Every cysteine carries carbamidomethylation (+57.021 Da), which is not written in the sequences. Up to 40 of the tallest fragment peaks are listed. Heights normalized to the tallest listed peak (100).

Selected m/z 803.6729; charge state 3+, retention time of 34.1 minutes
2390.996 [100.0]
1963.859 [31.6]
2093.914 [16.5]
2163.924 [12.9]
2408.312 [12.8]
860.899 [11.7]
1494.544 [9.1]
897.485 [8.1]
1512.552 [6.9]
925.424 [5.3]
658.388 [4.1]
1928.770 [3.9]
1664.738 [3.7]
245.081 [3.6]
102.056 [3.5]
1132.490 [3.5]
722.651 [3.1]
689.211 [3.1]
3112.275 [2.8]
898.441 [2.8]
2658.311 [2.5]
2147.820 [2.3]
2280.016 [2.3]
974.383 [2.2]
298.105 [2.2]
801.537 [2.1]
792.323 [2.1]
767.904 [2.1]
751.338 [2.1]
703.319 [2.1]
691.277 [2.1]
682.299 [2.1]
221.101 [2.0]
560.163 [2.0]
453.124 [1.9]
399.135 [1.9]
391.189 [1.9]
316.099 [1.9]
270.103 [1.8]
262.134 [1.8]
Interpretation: EDAEDEGEEEKHNPYVFEDK - 90%
Molecular formula: C102H145N25O43; Precursor error: +1.7 ppm; Share of listed intensity explained: 22%; Precursor neutral mass: 2407.997 Da; Stretches of unproven order: E4-D5, G7-N13, P14-F17, E18-K20
Ions assigned: 102.056 is a(1), 245.081 is b(2), 298.105 is b(3)-18, 391.189 is y(3), 751.338 is PYVFED internal, 860.899 is y(14)^2, 925.424 is y(15)^2, 1494.544 is b(13)-18, 1512.552 is b(13), 2093.914 is y(17), 2280.016 is y(19)

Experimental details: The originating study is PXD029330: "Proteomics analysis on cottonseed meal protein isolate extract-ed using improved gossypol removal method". Sample from Gossypium hirsutum. The study developed an alkaline extraction with an acidified ethanol gossypol-removal step to make a cottonseed meal protein isolate fit for human food. Label-free shotgun proteomics compared the isolate before and after gossypol removal, with three biological replicates each. Digestibility fractions from an in vitro pepsin and trypsin/chymotrypsin assay were also profiled. Alkaline protein extraction and acid precipitation, then 0.34 M phosphoric acid in 95% ethanol gossypol removal. Filter-based trypsin digestion. Nano-LC C18, 75 min gradient, TripleTOF 6600 data-dependent acquisition, top 30 precursors. Conditions of this sample: material: cottonseed meal protein isolate; treatment: gossypol removal (phosphoric acid in ethanol). Protease for the digest: trypsin. Mass spectrometer used: TripleTOF 6600.